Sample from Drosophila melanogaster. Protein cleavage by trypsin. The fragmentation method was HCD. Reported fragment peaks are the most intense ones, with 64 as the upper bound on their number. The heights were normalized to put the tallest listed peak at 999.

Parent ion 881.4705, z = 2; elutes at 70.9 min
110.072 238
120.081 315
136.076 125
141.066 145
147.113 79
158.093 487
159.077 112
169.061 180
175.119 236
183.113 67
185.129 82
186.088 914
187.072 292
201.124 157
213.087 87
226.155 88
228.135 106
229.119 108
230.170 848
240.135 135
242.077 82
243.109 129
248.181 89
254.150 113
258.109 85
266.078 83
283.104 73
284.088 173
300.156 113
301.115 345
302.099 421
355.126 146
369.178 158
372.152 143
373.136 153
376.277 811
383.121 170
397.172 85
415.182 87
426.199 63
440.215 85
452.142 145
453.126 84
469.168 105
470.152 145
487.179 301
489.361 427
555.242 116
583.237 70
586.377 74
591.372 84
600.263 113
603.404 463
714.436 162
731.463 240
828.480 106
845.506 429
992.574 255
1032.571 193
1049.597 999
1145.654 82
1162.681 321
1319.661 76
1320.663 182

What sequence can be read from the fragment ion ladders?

Converting the precursor at m/z 881.4705 (2+) to neutral mass gives 1760.926 Da.

y ladder as read from the C-terminus, with water plus a proton (19.018) as the base:
y1 376.277: +357.259 = K(+229.16)
y2 489.361: +113.084 = L/I
y3 603.404: +114.043 = N
y4 731.463: +128.059 = Q
y5 845.506: +114.043 = N
y6 992.574: +147.068 = F
y7 1049.597: +57.023 = G
y8 1162.681: +113.084 = L/I
From: last y ion; to: whole peptide (MH+); difference: 599.25 = an unread stretch

Reading the b ions from the N-terminus, with a proton (1.007) as the start:
b2 186.088: +185.081 = a gap that could be A + N, or G + Q
b3 301.115: +115.027 = D
b4 372.152: +71.037 = A
b5 487.179: +115.027 = D
b6 600.263: +113.084 = L/I

What the steps support is [gap 185.081]DADLLGFNQNLK[TMT6plex]; they leave the rest open. Each L may be isoleucine.

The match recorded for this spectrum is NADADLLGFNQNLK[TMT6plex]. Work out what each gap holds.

185.081 Da is NA, whose residues add up to 185.080.
Calculated mass 1760.926 Da; observed 1760.926 Da.

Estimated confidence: very high, 99%
Annotated peaks: 120.081 [imm. F]; 158.093 [a2]; 159.077 [internal AD-28]; 169.061 [b2-17]; 186.088 [b2]; 187.072 [internal AD]; 201.124 [internal DL-28]; 228.135 [internal NL]; 229.119 [internal DL]; 230.170 [cleaved tag]; 243.109 [internal NQ]; 258.109 [internal ADA]; 283.104 [b3-18]; 284.088 [b3-17]; 300.156 [internal ADL]; 301.115 [b3]; 302.099 [internal DAD]; 355.126 [b4-17]; 372.152 [b4]; 373.136 [internal ADAD]; 376.277 [y1]; 415.182 [internal DADL]; 469.168 [b5-18]; 470.152 [b5-17]; 487.179 [b5]; 489.361 [y2]; 583.237 [b6-17]; 586.377 [y3-17]; 600.263 [b6]; 603.404 [y3]; 714.436 [y4-17]; 731.463 [y4]; 828.480 [y5-17]; 845.506 [y5]; 992.574 [y6]; 1032.571 [y7-17]; 1049.597 [y7]; 1145.654 [y8-17]; 1162.681 [y8]